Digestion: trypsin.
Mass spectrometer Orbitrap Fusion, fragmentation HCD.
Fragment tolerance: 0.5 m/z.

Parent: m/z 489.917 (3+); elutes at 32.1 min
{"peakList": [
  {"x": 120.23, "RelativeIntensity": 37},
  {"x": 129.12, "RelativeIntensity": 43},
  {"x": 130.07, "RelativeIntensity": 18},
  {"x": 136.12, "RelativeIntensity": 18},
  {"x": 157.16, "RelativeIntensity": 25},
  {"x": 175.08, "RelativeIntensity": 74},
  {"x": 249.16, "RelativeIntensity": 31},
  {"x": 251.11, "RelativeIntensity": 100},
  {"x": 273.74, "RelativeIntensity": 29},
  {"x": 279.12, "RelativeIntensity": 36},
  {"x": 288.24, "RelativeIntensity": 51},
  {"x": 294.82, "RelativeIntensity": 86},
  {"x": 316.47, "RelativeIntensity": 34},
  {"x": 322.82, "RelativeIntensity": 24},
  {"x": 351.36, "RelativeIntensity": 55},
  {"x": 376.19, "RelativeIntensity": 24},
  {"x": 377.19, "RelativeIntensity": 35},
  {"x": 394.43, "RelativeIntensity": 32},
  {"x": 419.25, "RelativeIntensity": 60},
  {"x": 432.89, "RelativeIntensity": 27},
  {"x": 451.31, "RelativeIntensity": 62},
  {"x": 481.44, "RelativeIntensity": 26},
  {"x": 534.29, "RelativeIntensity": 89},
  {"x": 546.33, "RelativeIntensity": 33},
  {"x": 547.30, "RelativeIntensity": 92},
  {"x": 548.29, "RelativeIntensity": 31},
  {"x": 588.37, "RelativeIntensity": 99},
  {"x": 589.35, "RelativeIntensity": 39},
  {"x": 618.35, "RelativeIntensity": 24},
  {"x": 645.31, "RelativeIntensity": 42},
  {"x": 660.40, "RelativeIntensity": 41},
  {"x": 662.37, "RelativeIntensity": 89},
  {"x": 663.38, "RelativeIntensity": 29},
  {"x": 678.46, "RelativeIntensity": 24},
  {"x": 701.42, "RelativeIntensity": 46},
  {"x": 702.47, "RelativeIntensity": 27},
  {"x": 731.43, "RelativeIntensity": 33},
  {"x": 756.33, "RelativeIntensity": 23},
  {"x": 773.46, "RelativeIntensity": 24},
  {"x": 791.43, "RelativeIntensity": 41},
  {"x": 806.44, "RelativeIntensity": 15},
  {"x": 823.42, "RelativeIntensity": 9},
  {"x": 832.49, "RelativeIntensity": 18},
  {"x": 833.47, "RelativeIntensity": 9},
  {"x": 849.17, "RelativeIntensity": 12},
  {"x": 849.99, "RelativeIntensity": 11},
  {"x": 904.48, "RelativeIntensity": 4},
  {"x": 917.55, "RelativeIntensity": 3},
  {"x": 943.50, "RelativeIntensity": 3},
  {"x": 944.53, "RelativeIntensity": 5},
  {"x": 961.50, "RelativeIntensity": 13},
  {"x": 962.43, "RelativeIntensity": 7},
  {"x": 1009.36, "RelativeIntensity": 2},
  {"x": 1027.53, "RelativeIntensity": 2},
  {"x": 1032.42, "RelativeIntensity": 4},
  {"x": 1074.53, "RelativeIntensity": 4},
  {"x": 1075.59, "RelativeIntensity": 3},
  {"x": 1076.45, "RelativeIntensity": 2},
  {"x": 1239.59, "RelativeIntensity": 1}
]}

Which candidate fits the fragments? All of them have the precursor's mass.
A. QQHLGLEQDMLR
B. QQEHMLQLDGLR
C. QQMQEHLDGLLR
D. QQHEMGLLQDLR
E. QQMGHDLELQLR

Option A: QQHLGLEQDMLR.

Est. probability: 0.99
Peak labels:
* 157.16 = y1-18
* 175.08 = y1
* 273.74 = b5-18^2+
* 288.24 = y2
* 376.19 = b3-18
* 377.19 = b3-17
* 419.25 = y3
* 481.44 = y8^2+
* 534.29 = y4
* 546.33 = b5-18
* 547.30 = b5-17
* 548.29 = b5-17 iso1
* 662.37 = y5
* 663.38 = y5 iso1
* 791.43 = y6
* 806.44 = b7
* 904.48 = y7
* 917.55 = b8-17
* 943.50 = y8-18
* 944.53 = y8-17
* 961.50 = y8
* 962.43 = y8 iso1
* 1032.42 = b9-17
* 1074.53 = y9